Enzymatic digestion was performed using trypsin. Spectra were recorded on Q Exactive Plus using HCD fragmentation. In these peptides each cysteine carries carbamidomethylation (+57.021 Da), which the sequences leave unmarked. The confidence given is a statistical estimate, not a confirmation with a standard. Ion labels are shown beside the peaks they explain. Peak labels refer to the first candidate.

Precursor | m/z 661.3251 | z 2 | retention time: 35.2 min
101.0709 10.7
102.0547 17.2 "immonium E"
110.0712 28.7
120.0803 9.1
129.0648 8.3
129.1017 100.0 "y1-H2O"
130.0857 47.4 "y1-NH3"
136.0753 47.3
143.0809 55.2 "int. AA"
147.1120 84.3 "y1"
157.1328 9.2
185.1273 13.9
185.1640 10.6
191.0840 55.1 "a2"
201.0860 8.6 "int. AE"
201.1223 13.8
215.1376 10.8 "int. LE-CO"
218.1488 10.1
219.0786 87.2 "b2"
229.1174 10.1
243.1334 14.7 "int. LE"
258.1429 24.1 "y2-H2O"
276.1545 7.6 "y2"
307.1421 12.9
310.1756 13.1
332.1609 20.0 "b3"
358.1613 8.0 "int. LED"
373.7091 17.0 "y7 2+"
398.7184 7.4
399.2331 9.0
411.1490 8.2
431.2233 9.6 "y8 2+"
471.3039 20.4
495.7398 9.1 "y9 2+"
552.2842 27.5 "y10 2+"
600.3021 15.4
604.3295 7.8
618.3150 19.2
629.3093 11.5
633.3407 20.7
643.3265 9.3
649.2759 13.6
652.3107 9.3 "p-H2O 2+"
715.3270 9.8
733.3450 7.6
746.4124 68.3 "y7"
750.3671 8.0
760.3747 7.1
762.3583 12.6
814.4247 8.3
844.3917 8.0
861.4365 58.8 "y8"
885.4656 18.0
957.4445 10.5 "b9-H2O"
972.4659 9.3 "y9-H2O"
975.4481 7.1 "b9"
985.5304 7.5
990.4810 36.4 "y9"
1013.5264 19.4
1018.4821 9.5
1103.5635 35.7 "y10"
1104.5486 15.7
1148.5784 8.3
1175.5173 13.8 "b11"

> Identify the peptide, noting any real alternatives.
1) SMLEDARTAAEK [secure, 99%]

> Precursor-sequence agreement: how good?
The computed m/z is 661.3245; the error is therefore +1.0 ppm.